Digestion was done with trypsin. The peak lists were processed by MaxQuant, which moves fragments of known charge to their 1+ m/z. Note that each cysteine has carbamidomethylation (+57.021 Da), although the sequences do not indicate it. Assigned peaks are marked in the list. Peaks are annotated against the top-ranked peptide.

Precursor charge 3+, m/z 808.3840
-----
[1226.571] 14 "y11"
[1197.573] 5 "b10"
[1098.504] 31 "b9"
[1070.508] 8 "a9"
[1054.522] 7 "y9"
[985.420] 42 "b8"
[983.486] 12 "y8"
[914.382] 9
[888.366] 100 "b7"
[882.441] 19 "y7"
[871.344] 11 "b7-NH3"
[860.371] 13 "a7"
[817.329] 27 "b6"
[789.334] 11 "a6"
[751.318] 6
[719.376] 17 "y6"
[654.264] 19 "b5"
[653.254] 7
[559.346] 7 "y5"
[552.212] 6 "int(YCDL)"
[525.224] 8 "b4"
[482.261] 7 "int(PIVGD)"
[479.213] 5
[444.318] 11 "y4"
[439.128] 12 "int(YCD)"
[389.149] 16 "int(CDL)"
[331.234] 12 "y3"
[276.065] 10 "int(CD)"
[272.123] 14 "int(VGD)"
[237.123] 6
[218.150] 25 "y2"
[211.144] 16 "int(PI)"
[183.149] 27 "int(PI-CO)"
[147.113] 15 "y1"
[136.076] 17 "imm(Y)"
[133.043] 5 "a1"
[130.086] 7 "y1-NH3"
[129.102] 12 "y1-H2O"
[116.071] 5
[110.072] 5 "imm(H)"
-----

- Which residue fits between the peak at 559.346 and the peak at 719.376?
  Peak-to-peak difference 160.030; matches cysteine (C) with carbamidomethylation, residue mass 160.031.

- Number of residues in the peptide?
  Its length is 21 residues.

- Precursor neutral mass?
  The neutral mass is 2422.130 Da, from (m/z − 1.00728) × 3.

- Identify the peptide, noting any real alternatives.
  CLNHEYAPIVGDATYCDLIAK
Match confidence: 99%
Alternative assignments: none